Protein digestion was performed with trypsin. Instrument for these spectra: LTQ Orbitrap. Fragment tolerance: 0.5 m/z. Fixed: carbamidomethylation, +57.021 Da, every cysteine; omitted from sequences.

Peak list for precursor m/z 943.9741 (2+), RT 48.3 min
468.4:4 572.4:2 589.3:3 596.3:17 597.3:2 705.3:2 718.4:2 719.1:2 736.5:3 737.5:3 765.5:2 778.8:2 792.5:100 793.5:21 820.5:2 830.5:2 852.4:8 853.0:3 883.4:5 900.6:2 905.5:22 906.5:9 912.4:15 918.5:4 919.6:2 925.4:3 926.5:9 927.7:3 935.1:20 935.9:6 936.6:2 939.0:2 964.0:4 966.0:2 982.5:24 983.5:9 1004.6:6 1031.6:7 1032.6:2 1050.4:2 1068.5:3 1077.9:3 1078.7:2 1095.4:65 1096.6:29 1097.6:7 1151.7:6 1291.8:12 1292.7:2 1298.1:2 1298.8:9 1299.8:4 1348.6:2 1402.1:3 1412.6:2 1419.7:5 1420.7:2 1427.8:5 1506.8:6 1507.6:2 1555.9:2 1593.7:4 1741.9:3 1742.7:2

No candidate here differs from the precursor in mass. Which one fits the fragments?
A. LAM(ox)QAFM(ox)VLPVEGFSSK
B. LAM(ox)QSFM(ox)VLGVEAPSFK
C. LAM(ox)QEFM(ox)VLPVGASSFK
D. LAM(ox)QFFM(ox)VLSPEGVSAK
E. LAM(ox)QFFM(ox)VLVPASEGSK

Option: C; peptide: LAM(ox)QEFM(ox)VLPVGASSFK.

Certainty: 0.99
Marked peaks:
| m/z | ion |
|---|---|
| 468.4 | y4 |
| 596.3 | y6 +GA |
| 792.5 | y8 +PV |
| 905.5 | y9 +L |
| 1004.6 | y10 +V |
| 1151.7 | y11 +M(ox) |
| 1298.8 | y12 +F |
| 1427.8 | y13 +E |
| 1555.9 | y14 +Q |
| 852.4 | y15^2+ +M(ox) |
| 589.3 | b5 |
| 736.5 | b6 +F |
| 883.4 | b7 +M(ox) |
| 982.5 | b8 +V |
| 1291.8 | b11 +LPV |
| 1348.6 | b12 +G |
| 1419.7 | b13 +A |
| 1506.8 | b14 +S |
| 1593.7 | b15 +S |
| 572.4 | b5-17 |
| 718.4 | b6-18 |
| 935.1 | precursor-18^2+ |
| 597.3 | y6 isotope |
| 793.5 | y8 isotope |
| 906.5 | y9 isotope |
| 983.5 | b8 isotope |
| 1292.7 | b11 isotope |
| 1299.8 | y12 isotope |
| 1420.7 | b13 isotope |